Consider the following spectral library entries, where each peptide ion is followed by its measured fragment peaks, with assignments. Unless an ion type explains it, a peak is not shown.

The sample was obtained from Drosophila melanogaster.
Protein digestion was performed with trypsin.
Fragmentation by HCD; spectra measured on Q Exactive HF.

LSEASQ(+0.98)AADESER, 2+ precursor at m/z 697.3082
m/z: 993.412 height: 100 id: y9
m/z: 777.337 height: 86 id: y7
m/z: 1064.449 height: 56 id: y10
m/z: 706.300 height: 48 id: y6
m/z: 906.377 height: 43 id: y8
m/z: 312.155 height: 35 id: b3-H2O
m/z: 288.118 height: 31 id: int SEA
m/z: 635.263 height: 30 id: y5
m/z: 520.236 height: 29 id: y4
m/z: 183.113 height: 26 id: b2-H2O
m/z: 201.123 height: 25 id: b2
m/z: 217.082 height: 24 id: int SE
m/z: 173.129 height: 23 id: a2
m/z: 1193.499 height: 23 id: y11
m/z: 1280.521 height: 18 id: y12
m/z: 102.055 height: 17 id: immonium E
m/z: 175.119 height: 16 id: y1
m/z: 330.167 height: 16 id: b3
m/z: 391.193 height: 15 id: y3
m/z: 270.109 height: 14 id: int SEA-H2O
m/z: 199.072 height: 12 id: int SE-H2O
m/z: 401.201 height: 11 id: b4
m/z: 201.087 height: 9 id: int EA
m/z: 383.193 height: 8 id: b4-H2O
m/z: 888.374 height: 8 id: y8-H2O
m/z: 189.087 height: 7 id: int SE-CO
m/z: 1046.438 height: 5 id: y10-H2O
m/z: 1175.473 height: 5 id: y11-H2O
m/z: 975.398 height: 3 id: y9-H2O
m/z: 173.092 height: 3 id: int EA-CO
m/z: 304.162 height: 2 id: y2
m/z: 375.151 height: 2 id: int SEAS
m/z: 359.158 height: 2 id: int ASQ(+0.98)A
m/z: 159.077 height: 2 id: int AS
m/z: 599.267 height: 2 id: b6-H2O
m/z: 183.077 height: 2 id: int EA-H2O
m/z: 258.107 height: 2 id: int AAD
Estimated probability: 0.99

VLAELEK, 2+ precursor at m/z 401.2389
m/z: 72.081 height: 100 id: immonium V
m/z: 86.097 height: 68 id: immonium L/I
m/z: 185.165 height: 65 id: a2
m/z: 589.318 height: 29 id: y5
m/z: 147.113 height: 16 id: y1
m/z: 389.238 height: 15 id: y3
m/z: 314.171 height: 13 id: int LAE
m/z: 201.087 height: 12 id: int AE
m/z: 276.154 height: 12 id: y2
m/z: 129.102 height: 11 id: y1-H2O
m/z: 213.160 height: 10 id: b2
m/z: 258.144 height: 9 id: y2-H2O
m/z: 84.081 height: 8 id: immonium K-NH3
m/z: 130.086 height: 7 id: y1-NH3
m/z: 243.134 height: 7 id: int EL
m/z: 702.403 height: 4 id: y6
m/z: 173.091 height: 3 id: int AE-CO
m/z: 84.045 height: 2 id: immonium E-H2O
m/z: 518.282 height: 2 id: y4
m/z: 185.128 height: 2 id: int LA
Estimated probability: 0.99

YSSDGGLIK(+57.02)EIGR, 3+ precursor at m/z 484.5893
m/z: 136.076 height: 100 id: immonium Y
m/z: 659.385 height: 28 id: y5
m/z: 772.469 height: 21 id: y6
m/z: 223.108 height: 20 id: a2
m/z: 474.268 height: 15 id: y4
m/z: 500.302 height: 13 id: y9(2+)
m/z: 601.329 height: 10 id: y11(2+)
m/z: 232.140 height: 9 id: y2
m/z: 345.225 height: 8 id: y3
m/z: 999.590 height: 7 id: y9
m/z: 557.815 height: 7 id: y10(2+)
m/z: 175.119 height: 6 id: y1
m/z: 644.847 height: 6 id: y12(2+)
m/z: 317.110 height: 4 id: int SDGG
m/z: 251.103 height: 4 id: b2
m/z: 1114.624 height: 4 id: y10
m/z: 343.161 height: 4 id: int DGGL
m/z: 471.792 height: 4 id: y8(2+)
m/z: 942.566 height: 4 id: y8
m/z: 330.196 height: 4 id: y5(2+)
m/z: 885.551 height: 4 id: y7
m/z: 386.738 height: 4 id: y6(2+)
m/z: 230.078 height: 4 id: int DGG
m/z: 175.072 height: 3 id: int SS
m/z: 157.061 height: 3 id: int SS-H2O
m/z: 228.135 height: 2 id: int GGL
m/z: 443.280 height: 2 id: y7(2+)
m/z: 203.067 height: 2 id: int SD
Estimated probability: 0.90

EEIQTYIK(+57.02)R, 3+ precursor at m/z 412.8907
m/z: 86.097 height: 100 id: immonium L/I
m/z: 424.737 height: 31 id: y6-NH3(2+)
m/z: 175.119 height: 23 id: y1
m/z: 424.242 height: 23 id: y6-H2O(2+)
m/z: 136.076 height: 21 id: immonium Y
m/z: 473.320 height: 18 id: y3
m/z: 737.433 height: 17 id: y5
m/z: 360.235 height: 14 id: y2
m/z: 636.379 height: 14 id: y4
m/z: 102.056 height: 11 id: a1
m/z: 241.081 height: 8 id: b2-H2O
m/z: 101.071 height: 8 id: immonium Q
m/z: 369.219 height: 7 id: y5(2+)
m/z: 243.134 height: 4 id: int EI
m/z: 215.139 height: 3 id: int EI-CO
m/z: 231.097 height: 3 id: a2
m/z: 318.696 height: 3 id: y4(2+)
m/z: 225.123 height: 3 id: int EI-H2O
m/z: 242.150 height: 3 id: int IQ
Estimated probability: 0.90